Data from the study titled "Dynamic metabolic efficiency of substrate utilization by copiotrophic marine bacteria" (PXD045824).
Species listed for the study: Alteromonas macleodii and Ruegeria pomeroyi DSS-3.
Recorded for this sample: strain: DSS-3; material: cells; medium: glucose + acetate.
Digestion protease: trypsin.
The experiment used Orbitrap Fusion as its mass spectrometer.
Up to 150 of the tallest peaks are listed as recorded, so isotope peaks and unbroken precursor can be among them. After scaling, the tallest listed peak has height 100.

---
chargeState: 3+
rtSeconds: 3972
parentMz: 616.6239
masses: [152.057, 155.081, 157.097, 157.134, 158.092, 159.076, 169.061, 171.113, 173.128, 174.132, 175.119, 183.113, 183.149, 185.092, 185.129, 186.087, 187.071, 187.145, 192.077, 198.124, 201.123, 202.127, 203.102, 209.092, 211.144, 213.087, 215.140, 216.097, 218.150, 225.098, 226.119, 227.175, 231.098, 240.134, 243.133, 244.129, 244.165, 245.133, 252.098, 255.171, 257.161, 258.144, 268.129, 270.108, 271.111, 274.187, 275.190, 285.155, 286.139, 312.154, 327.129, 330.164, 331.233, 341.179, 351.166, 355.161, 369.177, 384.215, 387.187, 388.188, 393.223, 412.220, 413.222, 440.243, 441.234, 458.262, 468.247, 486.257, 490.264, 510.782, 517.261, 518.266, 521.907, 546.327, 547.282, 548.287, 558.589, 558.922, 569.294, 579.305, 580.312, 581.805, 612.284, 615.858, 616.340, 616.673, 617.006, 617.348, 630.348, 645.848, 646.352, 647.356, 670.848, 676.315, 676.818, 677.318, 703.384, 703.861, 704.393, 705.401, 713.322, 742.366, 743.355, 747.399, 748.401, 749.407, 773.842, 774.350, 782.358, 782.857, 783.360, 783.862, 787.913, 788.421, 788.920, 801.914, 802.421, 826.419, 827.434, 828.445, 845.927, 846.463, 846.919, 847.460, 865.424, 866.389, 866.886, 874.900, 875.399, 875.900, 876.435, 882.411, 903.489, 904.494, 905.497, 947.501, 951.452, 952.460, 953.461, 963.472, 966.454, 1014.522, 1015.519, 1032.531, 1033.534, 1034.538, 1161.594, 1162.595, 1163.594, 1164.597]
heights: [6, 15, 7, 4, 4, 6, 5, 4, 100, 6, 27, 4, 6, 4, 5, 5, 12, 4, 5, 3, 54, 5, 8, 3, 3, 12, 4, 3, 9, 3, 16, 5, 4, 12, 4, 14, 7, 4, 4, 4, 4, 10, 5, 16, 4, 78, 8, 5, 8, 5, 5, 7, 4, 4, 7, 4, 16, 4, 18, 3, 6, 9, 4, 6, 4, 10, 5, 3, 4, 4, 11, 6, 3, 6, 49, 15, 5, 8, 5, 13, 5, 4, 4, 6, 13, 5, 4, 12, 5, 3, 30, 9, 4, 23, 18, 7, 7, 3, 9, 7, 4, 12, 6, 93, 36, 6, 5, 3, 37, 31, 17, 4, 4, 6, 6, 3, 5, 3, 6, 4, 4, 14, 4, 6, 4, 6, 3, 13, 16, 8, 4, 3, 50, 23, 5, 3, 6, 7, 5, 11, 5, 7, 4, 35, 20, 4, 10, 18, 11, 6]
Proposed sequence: VGQPDNRDSHYWFAR - 90%
Modifications: none; Cleavages seen: 9 of 14; Species: Ruegeria pomeroyi; Precursor neutral mass: 1846.850 Da; Order not shown by the fragments: P4-D5, N6-D8, S9-H10, F13-A14
What each peak is: 175.119 = y1 | 393.223 = y3 | 579.305 = y4 | 742.366 = y5 | 966.454 = y7 | 676.315 = y10^2+ | 782.358 = y12^2+ | 521.907 = y12^3+ | 874.900 = y14^2+ | 157.097 = b2 | 285.155 = b3 | 882.411 = b8 | 158.092 = y1-17 | 773.842 = y12-17^2+ | 866.389 = y14-17^2+ | 268.129 = b3-17 | 257.161 = a3 | 580.312 = y4 isotope | 676.818 = y10^2+ isotope | 677.318 = y10^2+ 2nd isotope | 774.350 = y12-17^2+ isotope | 782.857 = y12^2+ isotope | 783.360 = y12^2+ 2nd isotope | 783.862 = y12^2+ 3rd isotope | 866.886 = y14-17^2+ isotope | 875.399 = y14^2+ isotope | 875.900 = y14^2+ 2nd isotope
Probably co-isolated: SLEGVTVGTDVR (2+), giving 201.123 = b2 | 274.187 = y2 | 330.164 = b3 | 387.187 = b4 | 486.257 = b5 | 490.264 = y4 | 547.282 = y5 | 646.352 = y6 | 747.399 = y7 | 846.463 = y8 | 903.489 = y9 | 1032.531 = y10